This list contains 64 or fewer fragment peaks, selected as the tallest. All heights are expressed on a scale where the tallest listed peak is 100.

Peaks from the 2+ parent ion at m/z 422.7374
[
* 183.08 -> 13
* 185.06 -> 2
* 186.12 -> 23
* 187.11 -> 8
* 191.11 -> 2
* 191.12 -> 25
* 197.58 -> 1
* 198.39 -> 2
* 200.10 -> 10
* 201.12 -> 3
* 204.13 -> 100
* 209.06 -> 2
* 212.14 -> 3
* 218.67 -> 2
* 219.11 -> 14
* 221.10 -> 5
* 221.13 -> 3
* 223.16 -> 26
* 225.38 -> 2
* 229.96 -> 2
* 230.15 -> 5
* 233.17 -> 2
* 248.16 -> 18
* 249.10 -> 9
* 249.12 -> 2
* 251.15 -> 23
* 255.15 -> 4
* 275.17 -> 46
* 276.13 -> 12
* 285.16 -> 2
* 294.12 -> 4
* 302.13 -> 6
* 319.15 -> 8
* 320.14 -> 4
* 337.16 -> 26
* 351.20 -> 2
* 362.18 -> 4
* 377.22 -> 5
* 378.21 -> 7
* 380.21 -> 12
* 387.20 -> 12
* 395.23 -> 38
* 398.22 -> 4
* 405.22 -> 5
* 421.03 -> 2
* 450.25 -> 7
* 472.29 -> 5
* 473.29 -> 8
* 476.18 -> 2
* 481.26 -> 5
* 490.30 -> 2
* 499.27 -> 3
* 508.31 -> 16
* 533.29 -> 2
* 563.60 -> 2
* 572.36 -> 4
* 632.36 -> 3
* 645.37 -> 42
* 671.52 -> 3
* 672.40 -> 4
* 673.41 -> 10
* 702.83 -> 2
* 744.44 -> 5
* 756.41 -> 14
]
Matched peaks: {"y2 +TK": 248.16, "y3 +F": 395.23, "y4 +I": 508.31, "y5 +H": 645.37, "b2 +AQ": 200.10, "b3 +H": 337.16, "b4 +I": 450.25, "y2-H2O": 230.15, "y3-H2O": 377.22, "y4-H2O": 490.30, "y6-NH3": 756.41, "b2-NH3": 183.08, "b3-H2O": 319.15, "b3-NH3": 320.14, "HIF internal": 398.22, "HIFT internal": 499.27}
Leading candidate: AQHIFTK [0.99]
Modifications: none; Monoisotopic mass: 843.4603 Da; Cleavages seen: 4 of 6; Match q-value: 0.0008; Source protein: Methionine--tRNA ligase, cytoplasmic (MES1, P00958); Residues: 298-304; Taxon: Saccharomyces cerevisiae

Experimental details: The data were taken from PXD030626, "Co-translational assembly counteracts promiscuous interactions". The sample was taken from Saccharomyces cerevisiae. Conditions of this sample: material: affinity pull-down eluate. The digesting enzyme was trypsin. Instrument: Orbitrap Fusion Lumos. Multiply charged fragments may be listed at their singly charged m/z, since the data were charge-deconvoluted.